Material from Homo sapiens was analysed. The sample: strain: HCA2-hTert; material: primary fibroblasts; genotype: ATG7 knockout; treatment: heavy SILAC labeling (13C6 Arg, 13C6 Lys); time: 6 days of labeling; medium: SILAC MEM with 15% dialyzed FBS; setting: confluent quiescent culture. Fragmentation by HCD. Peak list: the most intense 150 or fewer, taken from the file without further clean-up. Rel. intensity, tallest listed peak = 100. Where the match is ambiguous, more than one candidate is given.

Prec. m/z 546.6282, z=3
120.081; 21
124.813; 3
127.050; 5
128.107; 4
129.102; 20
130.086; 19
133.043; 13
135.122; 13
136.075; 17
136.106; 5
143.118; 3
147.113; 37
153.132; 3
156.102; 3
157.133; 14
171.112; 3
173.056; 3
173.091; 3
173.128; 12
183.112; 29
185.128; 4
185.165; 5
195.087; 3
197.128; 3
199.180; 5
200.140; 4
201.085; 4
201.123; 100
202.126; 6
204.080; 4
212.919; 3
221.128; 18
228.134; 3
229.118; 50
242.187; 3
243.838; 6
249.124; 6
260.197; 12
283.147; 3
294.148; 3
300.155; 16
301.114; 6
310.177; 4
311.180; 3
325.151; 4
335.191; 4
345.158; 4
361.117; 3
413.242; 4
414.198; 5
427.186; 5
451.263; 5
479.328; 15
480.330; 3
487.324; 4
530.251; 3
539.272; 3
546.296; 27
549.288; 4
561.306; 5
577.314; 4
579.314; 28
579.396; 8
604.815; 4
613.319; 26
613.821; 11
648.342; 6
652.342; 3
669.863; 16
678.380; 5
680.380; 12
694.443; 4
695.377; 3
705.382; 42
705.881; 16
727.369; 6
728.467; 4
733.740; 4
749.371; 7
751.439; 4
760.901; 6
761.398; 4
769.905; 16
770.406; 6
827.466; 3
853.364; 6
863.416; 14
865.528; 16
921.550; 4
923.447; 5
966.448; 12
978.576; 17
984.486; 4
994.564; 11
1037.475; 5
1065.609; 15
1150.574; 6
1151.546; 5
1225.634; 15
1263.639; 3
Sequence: VEALC[+57.0215]AEHQINLIK
P(correct): 99%
Modifications: carbamidomethylation on C5 | Formula: C71H120N20O22S | Precursor error: +1.3 ppm | Explained intensity: 54% | Cleavages seen: 11 of 13 | From protein: Small ribosomal subunit protein eS12 (RPS12, P25398) | Species: Homo sapiens | Observed mass: 1636.863 Da | Residues the ladder does not order: Q9-I10, N11-L12
Annotation: 129.10: y1-H2O; 130.09: y1-NH3; 133.04: imm. C(cam); 147.11: y1; 157.13: int(AL-CO); 173.09: int(EA-CO); 185.13: int(AL); 200.14: int(IN-CO); 201.09: int(EA); 201.12: a2; 202.13: a2 M+1; 228.13: int(IN); 229.12: b2; 242.19: y2-H2O; 260.20: y2; 300.16: b3; 345.16: int(ALC[+57.0215]); 361.12: int(C[+57.0215]AE); 413.24: b4; 487.32: y4; 604.82: y10-NH3²⁺; 613.32: y10²⁺; 613.82: y10²⁺ M+1; 669.86: y11²⁺; 705.38: y12²⁺; 705.88: y12²⁺ M+1; 728.47: y6; 760.90: y13-H2O²⁺; 761.40: y13-H2O²⁺ M+1; 769.91: y13²⁺; 770.41: y13²⁺ M+1; 865.53: y7; 994.56: y8; 1065.61: y9; 1151.55: b10; 1225.63: y10